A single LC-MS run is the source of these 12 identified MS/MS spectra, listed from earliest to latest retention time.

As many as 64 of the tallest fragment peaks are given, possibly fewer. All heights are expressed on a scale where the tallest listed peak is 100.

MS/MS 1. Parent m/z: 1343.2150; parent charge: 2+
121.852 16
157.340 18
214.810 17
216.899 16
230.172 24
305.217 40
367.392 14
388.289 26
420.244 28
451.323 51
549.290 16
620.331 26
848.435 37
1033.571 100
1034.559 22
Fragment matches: y1 (451.32); y7 (1033.57); b1 (420.24); b2 (549.29); b3 (620.33); b5 (848.44); whole tag (305.22)
Sequences that fit:
1. [TMTpro]-DEALDEENK[TMTpro]PGGQQDK[TMTpro]: 0.90
Modifications: a TMTpro tag on the N-terminus, a TMTpro tag on K9 and a TMTpro tag on K16 | Share of listed intensity explained: 66% | Bonds covered: 6 of 15 | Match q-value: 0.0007

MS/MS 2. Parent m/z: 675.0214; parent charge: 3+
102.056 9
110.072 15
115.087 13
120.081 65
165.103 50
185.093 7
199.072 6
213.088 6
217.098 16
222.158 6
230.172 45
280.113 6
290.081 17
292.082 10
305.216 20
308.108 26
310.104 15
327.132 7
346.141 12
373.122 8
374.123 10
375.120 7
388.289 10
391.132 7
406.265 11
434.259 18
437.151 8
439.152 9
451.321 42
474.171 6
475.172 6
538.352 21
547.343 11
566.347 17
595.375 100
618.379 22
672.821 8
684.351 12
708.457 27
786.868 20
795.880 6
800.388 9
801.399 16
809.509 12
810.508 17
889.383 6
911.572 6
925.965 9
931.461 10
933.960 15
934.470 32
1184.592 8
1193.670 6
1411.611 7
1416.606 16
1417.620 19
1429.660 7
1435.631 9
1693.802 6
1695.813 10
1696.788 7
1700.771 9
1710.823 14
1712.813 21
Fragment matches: y1 (451.32); y2 (566.35); y5^2+ (434.26); b1 (406.27); b3 (684.35); b9^2+ (672.82); b11^2+ (786.87); y11-H2O^2+ (800.39); whole tag (305.22)
Sequences that fit:
1. [TMTpro]-TYDRDNSGMIDK[TMTpro]: 0.90
Modifications: a TMTpro tag on the N-terminus and a TMTpro tag on K12 | Share of listed intensity explained: 16% | Bonds covered: 6 of 11 | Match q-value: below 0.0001

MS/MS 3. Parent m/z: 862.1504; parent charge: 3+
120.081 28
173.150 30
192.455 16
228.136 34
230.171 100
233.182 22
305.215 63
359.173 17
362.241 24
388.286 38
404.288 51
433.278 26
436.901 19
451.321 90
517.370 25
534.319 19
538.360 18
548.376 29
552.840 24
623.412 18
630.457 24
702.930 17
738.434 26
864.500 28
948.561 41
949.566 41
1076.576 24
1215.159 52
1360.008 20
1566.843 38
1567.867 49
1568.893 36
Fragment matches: y1 (451.32); y2 (538.36); y6 (948.56); y7^2+ (552.84); y18^2+ (1076.58); b1 (362.24); b2 (433.28); b3 (534.32); F immonium (120.08); whole tag (305.22); y6 isotope (949.57)
Sequences that fit:
1. [TMTpro]-GATTIDGAGFGIDRPAELSK[TMTpro]: 0.90
Modifications: a TMTpro tag on the N-terminus and a TMTpro tag on K20 | Share of listed intensity explained: 37% | Bonds covered: 7 of 19 | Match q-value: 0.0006

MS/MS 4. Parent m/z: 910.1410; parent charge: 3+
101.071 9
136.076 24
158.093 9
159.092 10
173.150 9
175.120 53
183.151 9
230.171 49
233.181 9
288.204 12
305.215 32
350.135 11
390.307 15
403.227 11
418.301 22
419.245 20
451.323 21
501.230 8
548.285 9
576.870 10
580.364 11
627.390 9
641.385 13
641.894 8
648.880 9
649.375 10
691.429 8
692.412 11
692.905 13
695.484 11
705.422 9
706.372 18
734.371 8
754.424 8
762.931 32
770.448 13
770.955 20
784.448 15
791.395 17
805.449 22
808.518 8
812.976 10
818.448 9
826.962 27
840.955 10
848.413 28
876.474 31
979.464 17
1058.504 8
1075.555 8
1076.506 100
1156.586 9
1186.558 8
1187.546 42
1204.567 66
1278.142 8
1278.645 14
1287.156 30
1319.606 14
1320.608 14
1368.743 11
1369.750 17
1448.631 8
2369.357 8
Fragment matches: y1 (175.12); y2 (288.20); y3 (419.25); y4 (548.29); y5 (734.37); y6 (791.40); y7 (848.41); y8 (979.46); y9 (1076.51); y10 (1204.57); y11 (1319.61); b1 (418.30); b5^2+ (576.87); b6^2+ (641.39); b7^2+ (705.42); b8^2+ (762.93); b9^2+ (826.96); y1-NH3 (158.09); y9-H2O (1058.50); y10-H2O (1186.56); y10-NH3 (1187.55); b8-NH3^2+ (754.42); b9-NH3^2+ (818.45); a1 (390.31); Q immonium (101.07); W immonium (159.09); whole tag (305.22); y11 isotope (1320.61)
Sequences that fit:
1. [TMTpro]-LK[TMTpro]NTSEQDQPMGGWEMIR: 0.99
Modifications: a TMTpro tag on the N-terminus and a TMTpro tag on K2 | Share of listed intensity explained: 55% | Bonds covered: 14 of 17 | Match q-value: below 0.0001

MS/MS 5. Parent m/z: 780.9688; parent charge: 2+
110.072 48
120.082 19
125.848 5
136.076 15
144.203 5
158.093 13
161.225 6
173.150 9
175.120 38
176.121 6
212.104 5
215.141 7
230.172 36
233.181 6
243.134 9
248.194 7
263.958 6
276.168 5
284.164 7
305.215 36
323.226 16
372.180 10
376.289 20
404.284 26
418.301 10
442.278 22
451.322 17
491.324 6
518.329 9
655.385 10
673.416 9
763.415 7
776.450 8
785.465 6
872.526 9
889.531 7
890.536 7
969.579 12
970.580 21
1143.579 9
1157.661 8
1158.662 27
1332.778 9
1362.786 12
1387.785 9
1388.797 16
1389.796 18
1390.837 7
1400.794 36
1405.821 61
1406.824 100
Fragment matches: y1 (175.12); y2 (276.17); y8 (872.53); y9 (969.58); y11 (1157.66); b1 (404.28); b2 (491.32); b5 (776.45); b6 (889.53); y1-NH3 (158.09); y6-NH3 (655.39); a1 (376.29); whole tag (305.22); y1 isotope (176.12); b6 isotope (890.54)
Sequences that fit:
1. [TMTpro]-VSTPSLPVSLTR: 0.99
Modifications: a TMTpro tag on the N-terminus | Share of listed intensity explained: 25% | Bonds covered: 8 of 11 | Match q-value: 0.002

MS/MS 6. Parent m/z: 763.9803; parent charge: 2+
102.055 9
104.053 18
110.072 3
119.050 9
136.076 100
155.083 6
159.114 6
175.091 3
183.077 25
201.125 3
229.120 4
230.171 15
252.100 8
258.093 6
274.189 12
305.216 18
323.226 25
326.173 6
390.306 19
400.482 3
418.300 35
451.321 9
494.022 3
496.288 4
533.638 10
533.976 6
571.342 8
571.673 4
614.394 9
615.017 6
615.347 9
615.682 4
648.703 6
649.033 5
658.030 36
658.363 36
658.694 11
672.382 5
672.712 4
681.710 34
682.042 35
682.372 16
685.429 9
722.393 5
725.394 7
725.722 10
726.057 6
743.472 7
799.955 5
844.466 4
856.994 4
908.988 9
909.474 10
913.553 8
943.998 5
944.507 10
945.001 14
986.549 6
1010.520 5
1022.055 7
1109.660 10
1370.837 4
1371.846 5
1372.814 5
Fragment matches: y1 (451.32); y2 (614.39); y3 (685.43); y7 (1109.66); b1 (418.30); b4 (743.47); b6 (913.55); a1 (390.31); int. PVE (326.17); E immonium (102.06); Y immonium (136.08); whole tag (305.22)
Sequences that fit:
1. [TMTpro]-LPVEVAYK[TMTpro]: 0.98
Modifications: a TMTpro tag on the N-terminus and a TMTpro tag on K8 | Share of listed intensity explained: 32% | Bonds covered: 5 of 7 | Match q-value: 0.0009

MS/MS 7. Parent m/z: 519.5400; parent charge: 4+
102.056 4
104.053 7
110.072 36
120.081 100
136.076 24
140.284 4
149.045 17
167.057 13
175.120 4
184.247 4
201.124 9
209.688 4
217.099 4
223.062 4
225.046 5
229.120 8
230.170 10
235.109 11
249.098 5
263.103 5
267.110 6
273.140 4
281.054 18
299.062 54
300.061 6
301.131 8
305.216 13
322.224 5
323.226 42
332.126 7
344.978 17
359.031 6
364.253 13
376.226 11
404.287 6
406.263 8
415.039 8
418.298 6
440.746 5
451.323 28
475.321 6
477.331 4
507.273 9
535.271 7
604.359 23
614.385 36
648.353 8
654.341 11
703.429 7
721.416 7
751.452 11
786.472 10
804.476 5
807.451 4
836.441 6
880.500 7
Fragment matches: y1 (451.32); y2 (614.39); y3 (751.45); y3^2+ (376.23); y4 (880.50); y4^2+ (440.75); b3 (654.34); E immonium (102.06); H immonium (110.07); F immonium (120.08); Y immonium (136.08); whole tag (305.22)
Sequences that fit:
1. [TMTpro]-FDSLTDLVEHYK[TMTpro]: 0.90
Modifications: a TMTpro tag on the N-terminus and a TMTpro tag on K12 | Share of listed intensity explained: 40% | Bonds covered: 5 of 11 | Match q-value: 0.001

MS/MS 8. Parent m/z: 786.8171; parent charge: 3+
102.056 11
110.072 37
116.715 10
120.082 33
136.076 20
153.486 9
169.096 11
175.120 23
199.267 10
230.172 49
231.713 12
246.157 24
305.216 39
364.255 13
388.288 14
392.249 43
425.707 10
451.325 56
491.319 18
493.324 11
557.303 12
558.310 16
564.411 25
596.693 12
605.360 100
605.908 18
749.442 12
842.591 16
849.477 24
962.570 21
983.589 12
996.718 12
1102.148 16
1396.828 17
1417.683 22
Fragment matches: y1 (451.33); y2 (564.41); y3 (996.72); y5^2+ (605.91); b1 (392.25); b2 (491.32); b3 (605.36); b5 (849.48); b6 (962.57); a1 (364.26); F immonium (120.08); whole tag (305.22)
Sequences that fit:
1. [TMTpro]-SVNPFLADVDK[TMTpro]LK[TMTpro]: 0.99
Modifications: a TMTpro tag on the N-terminus, a TMTpro tag on K11 and a TMTpro tag on K13 | Share of listed intensity explained: 51% | Bonds covered: 9 of 12 | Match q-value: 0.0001

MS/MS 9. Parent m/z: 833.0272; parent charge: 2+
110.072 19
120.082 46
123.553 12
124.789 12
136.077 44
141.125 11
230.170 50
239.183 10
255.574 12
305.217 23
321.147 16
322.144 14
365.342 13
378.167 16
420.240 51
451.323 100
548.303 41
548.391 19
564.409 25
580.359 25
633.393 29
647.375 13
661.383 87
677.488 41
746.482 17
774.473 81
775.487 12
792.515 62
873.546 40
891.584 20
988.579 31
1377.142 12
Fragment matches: y1 (451.32); y2 (564.41); y3 (677.49); y4 (792.52); y5 (891.58); b1 (420.24); b2 (548.30); b3 (661.38); b4 (774.47); b5 (873.55); b6 (988.58); y4-NH3 (775.49); a3 (633.39); a4 (746.48); whole tag (305.22)
Sequences that fit:
1. [TMTpro]-DQLIVDLLK[TMTpro]: 0.99
Modifications: a TMTpro tag on the N-terminus and a TMTpro tag on K9 | Share of listed intensity explained: 66% | Bonds covered: 8 of 8 | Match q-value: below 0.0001

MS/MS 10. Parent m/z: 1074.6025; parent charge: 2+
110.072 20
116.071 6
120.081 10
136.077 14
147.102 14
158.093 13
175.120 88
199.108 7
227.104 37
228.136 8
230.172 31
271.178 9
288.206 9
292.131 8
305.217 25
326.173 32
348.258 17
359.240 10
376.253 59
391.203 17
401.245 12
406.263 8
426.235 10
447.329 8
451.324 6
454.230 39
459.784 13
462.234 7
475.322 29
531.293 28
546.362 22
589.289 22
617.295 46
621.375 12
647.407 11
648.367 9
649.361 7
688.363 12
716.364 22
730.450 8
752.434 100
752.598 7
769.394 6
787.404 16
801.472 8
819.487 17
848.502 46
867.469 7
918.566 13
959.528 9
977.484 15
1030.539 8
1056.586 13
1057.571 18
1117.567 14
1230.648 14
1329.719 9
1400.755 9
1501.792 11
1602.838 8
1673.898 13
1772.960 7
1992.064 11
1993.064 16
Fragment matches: y1 (175.12); y2 (288.21); y6 (752.43); y7 (867.47); y8 (1030.54); y9 (1117.57); y10 (1230.65); y11 (1329.72); y12 (1400.76); y13 (1501.79); y14 (1602.84); y15 (1673.90); y16 (1772.96); b1 (376.25); b2 (475.32); b3 (546.36); b4 (647.41); b6 (819.49); b7 (918.57); y1-NH3 (158.09); y2-NH3 (271.18); b5-H2O (730.45); b6-H2O (801.47); a1 (348.26); a2 (447.33); Y immonium (136.08); whole tag (305.22)
Sequences that fit:
1. [TMTpro]-AVATTAVISYDYLTSLR: 0.99
Modifications: a TMTpro tag on the N-terminus | Share of listed intensity explained: 47% | Bonds covered: 13 of 16 | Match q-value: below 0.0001

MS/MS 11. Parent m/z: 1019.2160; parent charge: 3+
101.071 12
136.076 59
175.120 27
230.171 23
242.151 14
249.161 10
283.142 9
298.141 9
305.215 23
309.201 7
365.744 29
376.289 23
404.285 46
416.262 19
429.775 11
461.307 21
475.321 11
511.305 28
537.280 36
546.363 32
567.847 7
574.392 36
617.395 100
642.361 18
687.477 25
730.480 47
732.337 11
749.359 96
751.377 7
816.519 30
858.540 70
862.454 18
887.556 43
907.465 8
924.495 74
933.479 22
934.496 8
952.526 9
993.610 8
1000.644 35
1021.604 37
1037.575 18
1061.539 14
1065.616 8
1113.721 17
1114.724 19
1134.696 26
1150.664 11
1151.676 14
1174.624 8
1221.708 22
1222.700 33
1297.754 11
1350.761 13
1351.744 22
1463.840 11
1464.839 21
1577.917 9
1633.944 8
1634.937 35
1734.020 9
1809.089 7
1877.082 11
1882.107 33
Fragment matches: y1 (175.12); y4 (537.28); y6 (749.36); y7 (862.45); y8 (933.48); y9 (1061.54); y10 (1174.62); b2 (475.32); b3 (546.36); b4 (617.40); b5 (730.48); b6 (858.54); b7 (1021.60); b8 (1134.70); b9 (1297.75); y6-NH3 (732.34); a7 (993.61); int. LQ (242.15); Q immonium (101.07); Y immonium (136.08); whole tag (305.22)
Sequences that fit:
1. [TMTpro]-GLAALQYLYLQDNNLQALPDNTFR: 0.99
Modifications: a TMTpro tag on the N-terminus | Share of listed intensity explained: 44% | Bonds covered: 15 of 23 | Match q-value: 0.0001

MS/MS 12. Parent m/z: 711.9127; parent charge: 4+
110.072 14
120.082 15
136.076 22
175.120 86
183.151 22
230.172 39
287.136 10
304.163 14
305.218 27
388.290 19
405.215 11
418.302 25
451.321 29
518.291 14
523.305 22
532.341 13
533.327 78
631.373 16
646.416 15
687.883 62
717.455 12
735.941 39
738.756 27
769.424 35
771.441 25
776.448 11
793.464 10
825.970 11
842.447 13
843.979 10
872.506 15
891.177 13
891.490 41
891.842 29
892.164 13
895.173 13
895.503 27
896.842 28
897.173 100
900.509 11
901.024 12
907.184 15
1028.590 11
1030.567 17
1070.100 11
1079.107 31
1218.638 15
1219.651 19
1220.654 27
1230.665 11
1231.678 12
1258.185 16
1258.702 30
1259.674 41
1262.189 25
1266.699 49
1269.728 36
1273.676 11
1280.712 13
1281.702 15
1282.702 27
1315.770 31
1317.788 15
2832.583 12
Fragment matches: y1 (175.12); y2 (304.16); y3 (405.22); y4 (518.29); y5 (631.37); y6^2+ (532.34); y9^2+ (735.94); y10^2+ (793.46); y11^2+ (843.98); y12^2+ (900.51); y17^3+ (771.44); b1 (418.30); b2 (533.33); b3 (646.42); b4 (717.46); b7^2+ (523.31); b10^2+ (687.88); b11^2+ (769.42); b12^2+ (825.97); b13^2+ (891.49); b14^3+ (738.76); b15^3+ (776.45); y2-NH3 (287.14); b7-NH3 (1028.59); Y immonium (136.08); whole tag (305.22)
Sequences that fit:
1. [TMTpro]-LDLAGRDLTDYLMK[TMTpro]ILTER: 0.99
Modifications: a TMTpro tag on the N-terminus and a TMTpro tag on K14 | Share of listed intensity explained: 43% | Bonds covered: 16 of 18 | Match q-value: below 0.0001

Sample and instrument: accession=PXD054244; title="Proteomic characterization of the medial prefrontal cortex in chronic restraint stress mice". Origin (species): Mus musculus. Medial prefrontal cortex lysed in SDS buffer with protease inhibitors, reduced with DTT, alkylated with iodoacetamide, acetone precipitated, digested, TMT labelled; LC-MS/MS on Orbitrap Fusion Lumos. Peptides were generated by digestion with trypsin. Source instrument: Orbitrap Fusion Lumos.